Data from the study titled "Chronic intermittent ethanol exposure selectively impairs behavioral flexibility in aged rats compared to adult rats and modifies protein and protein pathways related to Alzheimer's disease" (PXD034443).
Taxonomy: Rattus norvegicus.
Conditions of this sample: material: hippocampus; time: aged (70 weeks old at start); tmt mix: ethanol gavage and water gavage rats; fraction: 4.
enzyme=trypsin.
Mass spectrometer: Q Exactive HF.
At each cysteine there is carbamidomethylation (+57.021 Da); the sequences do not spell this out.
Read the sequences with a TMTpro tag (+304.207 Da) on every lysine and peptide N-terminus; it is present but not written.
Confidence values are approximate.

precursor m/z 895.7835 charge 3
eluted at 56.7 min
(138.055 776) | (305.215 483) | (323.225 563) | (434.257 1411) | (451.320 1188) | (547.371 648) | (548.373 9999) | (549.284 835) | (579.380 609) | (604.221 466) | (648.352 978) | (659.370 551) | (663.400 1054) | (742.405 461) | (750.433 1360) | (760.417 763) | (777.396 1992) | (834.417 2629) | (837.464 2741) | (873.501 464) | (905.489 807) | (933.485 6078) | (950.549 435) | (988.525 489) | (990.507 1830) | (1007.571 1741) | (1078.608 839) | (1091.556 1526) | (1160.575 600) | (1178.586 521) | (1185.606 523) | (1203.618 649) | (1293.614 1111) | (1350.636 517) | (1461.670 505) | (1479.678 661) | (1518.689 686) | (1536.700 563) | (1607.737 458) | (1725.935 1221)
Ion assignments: y(1) +K 451.320; y(2) +P 548.373; y(3) +D 663.400; y(4) +S 750.433; y(5) +S 837.464; y(6) +L 950.549; y(7) +G 1007.571; y(8) +A 1078.608; b(1) +E 434.257; b(2) +D 549.284; b(3) +V 648.352; b(4) +E 777.396; b(5) +G 834.417; b(6) +V 933.485; b(7) +G 990.507; b(8) +T 1091.556; b(9) +S 1178.586; b(10) +D 1293.614; b(11) +G 1350.636; b(12) +E 1479.678; b(13) +G 1536.700; b(14) +A 1607.737; b(9)-H2O 1160.575; b(12)-H2O 1461.670; b(13)-H2O 1518.689; a(6) 905.489; cleaved tag 305.215
Rank 1: EDVEGVGTSDGEGAAGLSSDPK (prob. 99%)
Mods: only the fixed ones; Theoretical neutral mass: 2684.3274 Da; Precursor error: +0.5 ppm; Source protein: Anaphase-promoting complex subunit CDC26 (Cdc26, Q6YDN7); Position in protein: 34-55; Observed mass: 2684.329 Da; Residues whose order the peaks leave open: none